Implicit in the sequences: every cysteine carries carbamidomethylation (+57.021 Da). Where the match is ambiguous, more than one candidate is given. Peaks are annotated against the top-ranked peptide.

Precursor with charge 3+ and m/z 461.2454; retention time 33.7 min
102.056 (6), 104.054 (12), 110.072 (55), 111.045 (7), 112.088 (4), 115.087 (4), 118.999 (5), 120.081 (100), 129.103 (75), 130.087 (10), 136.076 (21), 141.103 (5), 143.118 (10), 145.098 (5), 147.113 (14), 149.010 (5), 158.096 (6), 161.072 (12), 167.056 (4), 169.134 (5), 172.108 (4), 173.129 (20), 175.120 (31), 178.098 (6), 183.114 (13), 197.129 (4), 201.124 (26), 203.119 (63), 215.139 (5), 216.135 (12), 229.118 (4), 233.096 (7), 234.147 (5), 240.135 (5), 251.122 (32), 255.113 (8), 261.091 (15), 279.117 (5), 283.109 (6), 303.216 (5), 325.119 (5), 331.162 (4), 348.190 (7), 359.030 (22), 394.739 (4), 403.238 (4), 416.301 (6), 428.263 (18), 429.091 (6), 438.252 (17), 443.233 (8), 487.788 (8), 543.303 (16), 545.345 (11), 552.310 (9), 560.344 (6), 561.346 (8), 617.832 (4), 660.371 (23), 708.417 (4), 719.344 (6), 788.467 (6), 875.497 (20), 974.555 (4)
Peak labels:
Imm-E	102.056
Imm-M	104.054
Imm-R-NH3	112.088
Imm-F	120.081
y1-NH3	158.096
y1	175.120
a2	251.122
b2	279.117
y2	303.216
int SKD	331.162
y6++	394.739
y3	416.301
y7++	438.252
y8++	487.788
y9-H2O++	543.303
y4	545.345
y9++	552.310
y10++	617.832
y5	660.371
y6	788.467
y7	875.497
Best match: FMEVSKDELKR (confident, 99%)
Mods: none; Formula: C60H100N16O19S; Theoretical neutral mass: 1380.7071 Da; Intensity explained: 38%; Backbone bonds with an ion: 10 of 10; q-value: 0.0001; Observed mass: 1380.714 Da

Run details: Species in the dataset: Candidatus Kuenenia stuttgartensis and Candidatus Brocadia sapporoensis. Digestion was done with trypsin. Note that the data were acquired on Q Exactive with HCD fragmentation.